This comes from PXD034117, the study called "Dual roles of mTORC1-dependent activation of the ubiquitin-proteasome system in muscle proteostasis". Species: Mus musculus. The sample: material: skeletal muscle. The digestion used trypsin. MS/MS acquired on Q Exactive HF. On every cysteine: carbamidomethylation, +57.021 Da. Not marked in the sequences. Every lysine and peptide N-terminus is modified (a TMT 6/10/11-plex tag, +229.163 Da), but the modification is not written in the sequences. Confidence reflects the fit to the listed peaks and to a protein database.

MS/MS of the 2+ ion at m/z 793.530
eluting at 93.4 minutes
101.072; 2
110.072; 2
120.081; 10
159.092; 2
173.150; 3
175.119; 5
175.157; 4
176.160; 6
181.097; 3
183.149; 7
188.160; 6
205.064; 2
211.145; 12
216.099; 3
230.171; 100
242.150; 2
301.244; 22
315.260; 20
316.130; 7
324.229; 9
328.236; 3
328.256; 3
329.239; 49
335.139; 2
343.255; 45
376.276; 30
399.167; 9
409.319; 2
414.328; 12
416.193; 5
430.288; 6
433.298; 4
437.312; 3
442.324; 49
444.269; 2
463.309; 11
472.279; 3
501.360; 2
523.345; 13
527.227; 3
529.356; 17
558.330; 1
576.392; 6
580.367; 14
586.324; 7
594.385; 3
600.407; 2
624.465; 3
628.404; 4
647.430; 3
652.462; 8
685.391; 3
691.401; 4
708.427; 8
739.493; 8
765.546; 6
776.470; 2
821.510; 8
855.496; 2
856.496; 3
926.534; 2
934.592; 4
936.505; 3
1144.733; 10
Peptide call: VIPLIIQGFK
Reliability: 99%
Molecular formula: C72[13C]8H134N14[15N]2O16 | Species: Mus musculus | Precursor neutral mass: 1585.045 Da | Residues the ladder does not order: P3-L4
Annotation:
101.072; 2 (imm Q)
110.072; 2 (n/a)
120.081; 10 (imm F)
159.092; 2 (n/a)
173.150; 3 (n/a)
175.119; 5 (n/a)
175.157; 4 (n/a)
176.160; 6 (n/a)
181.097; 3 (n/a)
183.149; 7 (n/a)
188.160; 6 (n/a)
205.064; 2 (n/a)
211.145; 12 (n/a)
216.099; 3 (n/a)
230.171; 100 (tag ion)
242.150; 2 (n/a)
301.244; 22 (a1)
315.260; 20 (n/a)
316.130; 7 (n/a)
324.229; 9 (internal-IPL)
328.236; 3 (n/a)
328.256; 3 (n/a)
329.239; 49 (b1)
335.139; 2 (n/a)
343.255; 45 (n/a)
376.276; 30 (y1)
399.167; 9 (n/a)
409.319; 2 (n/a)
414.328; 12 (a2)
416.193; 5 (n/a)
430.288; 6 (n/a)
433.298; 4 (n/a)
437.312; 3 (internal-IPLI)
442.324; 49 (b2)
444.269; 2 (n/a)
463.309; 11 (n/a)
472.279; 3 (n/a)
501.360; 2 (n/a)
523.345; 13 (y2)
527.227; 3 (n/a)
529.356; 17 (n/a)
558.330; 1 (n/a)
576.392; 6 (n/a)
580.367; 14 (y3)
586.324; 7 (n/a)
594.385; 3 (n/a)
600.407; 2 (n/a)
624.465; 3 (a4)
628.404; 4 (n/a)
647.430; 3 (n/a)
652.462; 8 (b4)
685.391; 3 (n/a)
691.401; 4 (y4-NH3)
708.427; 8 (y4)
739.493; 8 (n/a)
765.546; 6 (b5)
776.470; 2 (n/a)
821.510; 8 (y5)
855.496; 2 (n/a)
856.496; 3 (n/a)
926.534; 2 (n/a)
934.592; 4 (y6)
936.505; 3 (n/a)
1144.733; 10 (y8)